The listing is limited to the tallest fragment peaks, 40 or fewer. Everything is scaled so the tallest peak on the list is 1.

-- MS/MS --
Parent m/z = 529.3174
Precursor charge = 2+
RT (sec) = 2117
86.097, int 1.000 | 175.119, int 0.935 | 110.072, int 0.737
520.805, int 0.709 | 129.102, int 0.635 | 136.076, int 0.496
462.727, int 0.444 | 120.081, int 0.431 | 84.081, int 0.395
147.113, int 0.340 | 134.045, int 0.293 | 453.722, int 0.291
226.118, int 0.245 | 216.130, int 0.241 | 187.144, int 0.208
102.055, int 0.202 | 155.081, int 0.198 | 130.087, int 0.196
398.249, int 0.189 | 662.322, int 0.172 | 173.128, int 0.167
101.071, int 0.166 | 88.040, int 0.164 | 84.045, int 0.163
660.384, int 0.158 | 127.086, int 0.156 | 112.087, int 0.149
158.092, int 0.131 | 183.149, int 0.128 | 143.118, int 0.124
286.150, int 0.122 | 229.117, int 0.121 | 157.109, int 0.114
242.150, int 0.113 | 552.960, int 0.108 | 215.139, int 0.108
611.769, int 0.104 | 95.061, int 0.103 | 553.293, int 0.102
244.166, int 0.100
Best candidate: RLQPFLQR (90%)
Molecular formula: C48H80N16O11
Share of listed intensity explained: 39%
Bond coverage: 2 of 7
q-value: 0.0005
From protein: Large proline-rich protein BAG6 (Bag6, Q9Z1R2)
Protein positions: 290-297
Taxon: Mus musculus
Marked peaks:
| m/z | ion |
|---|---|
| 175.119 | y1 |
| 660.384 | y5 |
| 398.249 | b3 |
| 157.109 | y1-H2O |
| 158.092 | y1-NH3 |
| 286.150 | y2-NH3 |
| 520.805 | prec-NH3 2+ |
| 84.045 | imm(Q-NH3) |
| 86.097 | imm(L/I) |
| 101.071 | imm(Q) |
| 112.087 | imm(R-NH3) |
| 120.081 | imm(F) |

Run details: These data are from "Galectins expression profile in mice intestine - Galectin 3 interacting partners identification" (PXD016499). The specimen is from Mus musculus. Conditions of this sample: strain: C57BL/6; material: jejunum enterocytes. Digest: trypsin. Fragmentation type: HCD.